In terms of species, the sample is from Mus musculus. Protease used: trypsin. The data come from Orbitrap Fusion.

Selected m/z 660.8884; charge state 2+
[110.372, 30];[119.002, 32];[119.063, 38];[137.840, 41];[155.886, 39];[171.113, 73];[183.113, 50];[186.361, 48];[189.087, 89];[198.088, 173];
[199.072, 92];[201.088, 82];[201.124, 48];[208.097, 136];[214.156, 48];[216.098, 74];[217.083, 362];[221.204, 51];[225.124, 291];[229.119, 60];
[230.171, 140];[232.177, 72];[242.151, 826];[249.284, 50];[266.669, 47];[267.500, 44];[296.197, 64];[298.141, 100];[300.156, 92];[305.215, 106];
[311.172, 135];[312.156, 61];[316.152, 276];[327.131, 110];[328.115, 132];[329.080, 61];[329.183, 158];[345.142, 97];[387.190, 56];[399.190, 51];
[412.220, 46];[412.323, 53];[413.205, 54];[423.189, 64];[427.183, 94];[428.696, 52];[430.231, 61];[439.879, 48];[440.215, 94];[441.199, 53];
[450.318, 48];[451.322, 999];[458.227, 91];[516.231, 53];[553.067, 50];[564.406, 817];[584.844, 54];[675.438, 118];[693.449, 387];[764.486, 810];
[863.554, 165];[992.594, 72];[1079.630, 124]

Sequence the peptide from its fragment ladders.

The 2+ precursor at m/z 660.8884 corresponds to a neutral mass of 1319.762 Da.

y series, C-terminal end first, starting from the mass of water plus a proton (19.018):
y1 451.322: +432.304 = K(+304.21)
y2 564.406: +113.084 = L/I
y3 693.449: +129.043 = E
y4 764.486: +71.037 = A
y5 863.554: +99.068 = V
y6 992.594: +129.040 = E
y7 1079.630: +87.036 = S
From the last y ion to the intact peptide (MH+): 241.14 = a gap that could be L/I + Q

With a proton (1.007) as the starting point, the b ladder from the N-terminus reads:
b2 242.151: +241.144 = a gap that could be L/I + Q
b3 329.183: +87.032 = S
b4 458.227: +129.044 = E

The steps fix (241.144 Da)SEVAELK[+304.2071], where a mass stands for residues that they leave open. L stands for leucine or isoleucine, which have the same mass.

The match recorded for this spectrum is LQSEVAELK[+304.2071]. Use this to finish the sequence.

- LQ: calculated 241.143, observed 241.144
Its calculated mass is 1319.762 Da, and the precursor gives 1319.762.

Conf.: very high
Interpreted peaks: 451.322 = y1; 242.151 = b2; 564.406 = y2; 764.486 = y4; 693.449 = y3; 217.083 = int SE; 225.124 = b2-NH3; 316.152 = int SEV; 198.088 = int QS-H2O; 863.554 = y5; 329.183 = b3; 311.172 = b3-H2O; 1079.630 = y7; 675.438 = y3-H2O; 327.131 = int QSE-H2O; 305.215 = tag ion; 298.141 = int SEV-H2O; 345.142 = int QSE; 440.215 = b4-H2O; 300.156 = int EVA; 199.072 = int SE-H2O; 458.227 = b4; 189.087 = int SE-CO; 201.088 = int AE; 216.098 = int QS; 171.113 = int VA; 992.594 = y6; 312.156 = b3-NH3; 430.231 = a4; 229.119 = int EV; 387.190 = int SEVA; 441.199 = b4-NH3; 214.156 = a2; 201.124 = int EV-CO